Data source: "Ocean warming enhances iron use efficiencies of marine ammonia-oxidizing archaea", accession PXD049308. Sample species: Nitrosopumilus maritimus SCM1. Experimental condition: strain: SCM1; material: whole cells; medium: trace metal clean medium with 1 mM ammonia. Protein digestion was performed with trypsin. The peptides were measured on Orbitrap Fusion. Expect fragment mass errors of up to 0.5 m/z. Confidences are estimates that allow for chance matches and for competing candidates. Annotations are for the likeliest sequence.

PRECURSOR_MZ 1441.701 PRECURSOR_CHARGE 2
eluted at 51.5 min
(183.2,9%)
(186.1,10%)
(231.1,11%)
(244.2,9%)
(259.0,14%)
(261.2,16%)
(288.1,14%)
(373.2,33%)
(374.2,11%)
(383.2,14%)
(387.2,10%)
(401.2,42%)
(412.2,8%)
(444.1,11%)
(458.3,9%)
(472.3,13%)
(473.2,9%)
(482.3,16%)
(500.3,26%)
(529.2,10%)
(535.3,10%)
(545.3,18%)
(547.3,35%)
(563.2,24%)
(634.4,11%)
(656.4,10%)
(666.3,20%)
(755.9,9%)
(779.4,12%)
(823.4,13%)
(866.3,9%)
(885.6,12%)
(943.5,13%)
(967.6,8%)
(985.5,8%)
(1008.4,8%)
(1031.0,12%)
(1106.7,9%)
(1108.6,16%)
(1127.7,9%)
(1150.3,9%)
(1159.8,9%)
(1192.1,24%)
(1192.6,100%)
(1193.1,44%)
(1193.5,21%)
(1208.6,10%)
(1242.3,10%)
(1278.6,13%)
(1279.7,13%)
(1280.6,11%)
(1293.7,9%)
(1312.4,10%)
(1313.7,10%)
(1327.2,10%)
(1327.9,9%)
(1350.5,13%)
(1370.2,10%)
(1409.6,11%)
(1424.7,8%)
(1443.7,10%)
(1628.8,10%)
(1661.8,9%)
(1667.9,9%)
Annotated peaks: y2 = 261.2; y5 = 666.3; y6 = 779.4; y10 = 1313.7; y12 = 1628.8; y19 2+ = 1192.1; b2 = 231.1; b3 = 288.1; b4 = 401.2; b5 = 500.3; b8 = 823.4; y2-NH3 = 244.2; y4-NH3 = 535.3; y11-H2O = 1424.7; b4-H2O = 383.2; b5-H2O = 482.3; a4 = 373.2; a5 = 472.3; a11 = 1127.7
Best hit: TEGLVPLLGC(+57.02)DVWEHAYYLNYQNK - high, 90%
Formula: C132H192N32O39S | Calculated mass: 2881.3745 Da | Bond coverage: 10 of 23 | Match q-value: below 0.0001 | Source protein: Superoxide dismutase (Nmar_0394, A9A591) | Neutral mass: 2881.387 Da | Residues whose order the peaks leave open: T1-E2, P6-L8, G9-V12, W13-E14, H15-Y18, N20-Q22, N23-K24